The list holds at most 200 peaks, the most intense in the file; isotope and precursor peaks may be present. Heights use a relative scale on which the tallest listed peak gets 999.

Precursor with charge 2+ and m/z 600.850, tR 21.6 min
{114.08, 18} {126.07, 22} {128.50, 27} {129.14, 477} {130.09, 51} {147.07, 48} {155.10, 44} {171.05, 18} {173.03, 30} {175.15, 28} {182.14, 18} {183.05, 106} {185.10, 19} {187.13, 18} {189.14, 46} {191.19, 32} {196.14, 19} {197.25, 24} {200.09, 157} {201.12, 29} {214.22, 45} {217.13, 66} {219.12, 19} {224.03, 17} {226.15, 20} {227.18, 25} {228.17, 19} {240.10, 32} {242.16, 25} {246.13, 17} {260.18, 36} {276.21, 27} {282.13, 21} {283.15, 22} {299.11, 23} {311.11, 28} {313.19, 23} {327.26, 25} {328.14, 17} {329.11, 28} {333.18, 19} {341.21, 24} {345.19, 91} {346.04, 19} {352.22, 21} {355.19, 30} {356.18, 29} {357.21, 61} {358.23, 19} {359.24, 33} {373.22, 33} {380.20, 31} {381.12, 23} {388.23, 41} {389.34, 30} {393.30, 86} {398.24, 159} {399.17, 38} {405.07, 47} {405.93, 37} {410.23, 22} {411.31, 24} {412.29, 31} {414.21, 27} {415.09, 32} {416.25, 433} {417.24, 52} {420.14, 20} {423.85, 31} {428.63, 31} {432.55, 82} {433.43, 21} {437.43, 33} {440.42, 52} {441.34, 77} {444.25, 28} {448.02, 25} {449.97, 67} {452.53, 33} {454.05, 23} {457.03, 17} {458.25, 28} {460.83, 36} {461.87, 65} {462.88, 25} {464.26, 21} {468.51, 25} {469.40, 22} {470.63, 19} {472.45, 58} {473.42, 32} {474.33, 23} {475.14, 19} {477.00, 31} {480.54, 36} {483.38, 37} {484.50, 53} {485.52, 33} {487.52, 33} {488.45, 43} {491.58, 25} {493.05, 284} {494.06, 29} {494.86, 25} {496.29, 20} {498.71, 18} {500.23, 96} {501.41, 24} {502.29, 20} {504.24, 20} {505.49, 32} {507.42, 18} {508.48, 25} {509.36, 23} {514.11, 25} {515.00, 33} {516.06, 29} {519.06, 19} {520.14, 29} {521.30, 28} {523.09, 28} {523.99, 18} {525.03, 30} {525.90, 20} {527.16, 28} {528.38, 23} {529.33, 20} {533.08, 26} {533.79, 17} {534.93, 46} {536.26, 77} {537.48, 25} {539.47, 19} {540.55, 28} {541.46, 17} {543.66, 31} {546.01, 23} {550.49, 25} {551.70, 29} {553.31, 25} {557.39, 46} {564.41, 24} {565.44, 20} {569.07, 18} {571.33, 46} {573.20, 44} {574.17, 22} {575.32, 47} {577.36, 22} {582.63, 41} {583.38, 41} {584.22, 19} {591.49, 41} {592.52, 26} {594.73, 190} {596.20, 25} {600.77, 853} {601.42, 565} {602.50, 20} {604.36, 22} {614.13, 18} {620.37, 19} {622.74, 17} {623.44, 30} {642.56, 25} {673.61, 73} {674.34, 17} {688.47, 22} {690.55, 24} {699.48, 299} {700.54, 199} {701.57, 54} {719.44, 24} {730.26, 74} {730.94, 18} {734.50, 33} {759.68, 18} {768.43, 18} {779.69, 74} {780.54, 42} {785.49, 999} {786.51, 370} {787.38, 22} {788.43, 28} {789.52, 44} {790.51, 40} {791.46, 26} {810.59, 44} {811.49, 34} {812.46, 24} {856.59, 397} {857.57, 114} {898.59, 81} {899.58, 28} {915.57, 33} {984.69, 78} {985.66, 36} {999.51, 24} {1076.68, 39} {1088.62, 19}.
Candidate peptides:
- SEKAPLSVITR: high
PTMs: none
Chemical formula: C52H93N15O17
Intensity explained: 30%
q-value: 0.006
Protein match: Propeptide PepSY amd peptidase M4 (Ccel_1339, B8I195)
Residues: 629-639
Taxon: Ruminiclostridium cellulolyticum
Order not fixed by the main ion series: S1-E2, L6-I9
Explained peaks:
175.15	y1
189.14	a2
200.09	b2-17
217.13	b2
276.21	y2
345.19	b3
388.23	a4
393.30	y7^2
398.24	b4-18
416.25	b4
417.24	b4 iso1
493.05	y9^2
496.29	b5-17
688.47	y6
785.49	y7
786.51	y7 iso1
856.59	y8
857.57	y8 iso1
984.69	y9
985.66	y9 iso1

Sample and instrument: Experimental condition: organism: Ruminiclostridium cellulolyticum + Desulfovibrio vulgaris + Methanospirillum hungatei + Methanosaeta concilii; strain: H10 + Hildenborough + JF-1 + GP6; material: cells (quad-culture cell pellet); medium: modified VM medium with 10 g/L cellulose. Enzyme: trypsin. Spectra were recorded on LTQ Orbitrap Elite using HCD fragmentation. MS2 resolution: low (0.5 m/z tolerance).